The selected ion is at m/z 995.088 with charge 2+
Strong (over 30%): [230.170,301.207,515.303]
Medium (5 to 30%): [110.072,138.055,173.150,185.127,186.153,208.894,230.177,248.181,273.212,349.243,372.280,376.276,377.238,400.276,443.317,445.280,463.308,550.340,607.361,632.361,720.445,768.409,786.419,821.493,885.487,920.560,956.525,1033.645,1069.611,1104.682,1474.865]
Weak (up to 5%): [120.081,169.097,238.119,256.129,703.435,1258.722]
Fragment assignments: 376.28 (y1) | 463.31 (y2) | 550.34 (y3) | 607.36 (y4) | 720.45 (y5) | 821.49 (y6) | 920.56 (y7) | 1033.65 (y8) | 1104.68 (y9) | 1474.87 (y13) | 301.21 (b1) | 400.28 (b2) | 515.30 (b3) | 786.42 (b6) | 885.49 (b7) | 956.53 (b8) | 1069.61 (b9) | 768.41 (b6-H2O) | 273.21 (a1) | 372.28 (a2) | 185.13 (internal-AL) | 230.17 (intact tag)
Sequence: [TMT6plex]-AVDPSSVALVTLGSSK[TMT6plex]
Assignment confidence: 99%
Mods: a TMT 6/10/11-plex tag on the N-terminus and a TMT 6/10/11-plex tag on K16 | Molecular formula: C82[13C]8H155N19[15N]2O28 | Monoisotopic mass: 1988.1560 Da | Bonds covered: 13 of 15 | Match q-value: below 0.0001 | Source protein: Nuclear pore membrane glycoprotein 210 (NUP210, Q8TEM1) | Location: 645-660 | Taxon: Homo sapiens

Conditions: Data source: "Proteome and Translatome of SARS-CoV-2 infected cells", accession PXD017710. In terms of species, the sample is from Homo sapiens. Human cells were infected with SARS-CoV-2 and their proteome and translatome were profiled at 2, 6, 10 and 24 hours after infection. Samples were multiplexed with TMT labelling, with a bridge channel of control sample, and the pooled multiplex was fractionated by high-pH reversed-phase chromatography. Recorded for this sample: run type: fraction series; material: cells; fraction: 6. The peptides come from proteins digested with trypsin. The fragmentation method was HCD, and the measurements were made on Q Exactive HF.